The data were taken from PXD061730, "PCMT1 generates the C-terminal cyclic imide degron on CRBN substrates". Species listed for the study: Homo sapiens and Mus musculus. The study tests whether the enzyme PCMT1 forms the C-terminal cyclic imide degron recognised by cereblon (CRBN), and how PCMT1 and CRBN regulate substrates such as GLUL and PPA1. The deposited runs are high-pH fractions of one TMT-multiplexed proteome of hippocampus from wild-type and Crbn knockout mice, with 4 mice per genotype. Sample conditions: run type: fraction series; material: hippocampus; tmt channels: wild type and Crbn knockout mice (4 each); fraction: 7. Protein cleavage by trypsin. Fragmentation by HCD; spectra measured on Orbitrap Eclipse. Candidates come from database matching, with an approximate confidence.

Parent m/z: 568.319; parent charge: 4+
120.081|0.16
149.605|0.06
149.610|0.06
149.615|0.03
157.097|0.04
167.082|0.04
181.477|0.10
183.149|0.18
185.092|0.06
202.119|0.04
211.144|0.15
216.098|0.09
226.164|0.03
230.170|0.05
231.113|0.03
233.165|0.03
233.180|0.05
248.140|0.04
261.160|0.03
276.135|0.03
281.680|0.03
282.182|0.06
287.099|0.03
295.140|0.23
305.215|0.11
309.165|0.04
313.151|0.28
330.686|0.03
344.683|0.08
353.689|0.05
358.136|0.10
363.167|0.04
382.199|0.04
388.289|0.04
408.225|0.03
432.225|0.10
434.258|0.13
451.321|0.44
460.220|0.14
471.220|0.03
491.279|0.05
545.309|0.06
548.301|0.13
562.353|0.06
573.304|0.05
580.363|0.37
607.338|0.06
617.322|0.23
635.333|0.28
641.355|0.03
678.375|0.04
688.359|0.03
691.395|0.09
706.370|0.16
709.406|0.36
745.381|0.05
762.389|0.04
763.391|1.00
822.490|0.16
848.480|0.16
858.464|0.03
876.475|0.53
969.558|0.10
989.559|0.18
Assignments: y1 451.321 | y1^2+ 226.164 | y2 580.363 | y3 709.406 | y4 822.490 | y5 969.558 | y8^2+ 641.355 | b1 434.258 | b2 491.279 | b3 548.301 | b4 635.333 | b5 706.370 | b6 763.391 | b7 876.475 | b8 989.559 | y2-18 562.353 | y2-18^2+ 281.680 | y3-18 691.395 | b4-18 617.322 | b5-18 688.359 | b6-18 745.381 | b7-18 858.464 | a4 607.338 | a5 678.375 | a7 848.480 | internal PS-28 157.097 | internal PS-18 167.082 | internal IP-28 183.149 | internal PS 185.092 | internal IP 211.144 | internal SQ 216.098 | internal FL-28 233.165 | internal QF-28 248.140 | internal FL 261.160 | internal QF 276.135 | internal PSQ-18 295.140 | internal PSQ 313.151 | internal SQF 363.167 | internal PSQF 460.220 | internal PSQFL 573.304 | imm F 120.081 | cleaved tag 305.215
Candidate sequences:
1. [+304.2071]-EGGSAGLIPSQFLEEK[+304.2071] | very strong, 99%
Chemical formula: C89[13C]14H166N20[15N]4O32; Matched intensity: 85%; Cleavages seen: 13 of 15; Residues the ladder does not order: P9-Q11